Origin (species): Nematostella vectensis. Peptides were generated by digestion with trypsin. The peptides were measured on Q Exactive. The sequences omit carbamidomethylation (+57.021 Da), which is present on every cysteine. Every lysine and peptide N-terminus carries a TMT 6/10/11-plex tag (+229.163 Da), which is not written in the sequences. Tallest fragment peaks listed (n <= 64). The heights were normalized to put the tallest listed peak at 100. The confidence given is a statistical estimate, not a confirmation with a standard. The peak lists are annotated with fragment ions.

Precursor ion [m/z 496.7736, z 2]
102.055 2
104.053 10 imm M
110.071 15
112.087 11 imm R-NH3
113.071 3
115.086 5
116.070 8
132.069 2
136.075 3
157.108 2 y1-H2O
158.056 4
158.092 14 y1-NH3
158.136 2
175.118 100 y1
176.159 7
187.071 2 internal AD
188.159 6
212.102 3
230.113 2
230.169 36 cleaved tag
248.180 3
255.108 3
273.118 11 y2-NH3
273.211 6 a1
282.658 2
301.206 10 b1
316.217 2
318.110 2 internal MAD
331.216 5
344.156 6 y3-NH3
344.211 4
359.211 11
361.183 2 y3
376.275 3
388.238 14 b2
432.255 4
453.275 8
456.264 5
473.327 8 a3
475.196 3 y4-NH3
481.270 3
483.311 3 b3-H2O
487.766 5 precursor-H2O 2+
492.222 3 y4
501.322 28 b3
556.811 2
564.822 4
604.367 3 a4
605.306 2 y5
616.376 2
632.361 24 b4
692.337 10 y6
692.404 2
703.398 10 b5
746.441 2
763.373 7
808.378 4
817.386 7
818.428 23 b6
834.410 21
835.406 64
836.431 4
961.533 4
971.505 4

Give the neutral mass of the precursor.
(m/z − 1.00728) × 2 = 991.533 Da.

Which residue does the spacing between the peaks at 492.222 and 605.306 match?
Here the gap is 113.084, a match for leucine or isoleucine (L/I) with its residue mass of 113.084.

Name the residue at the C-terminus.
R = arginine.

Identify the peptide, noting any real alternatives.
ASIMADR
Confidence: 0.99
Other candidates: none

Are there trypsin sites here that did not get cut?
No site was missed.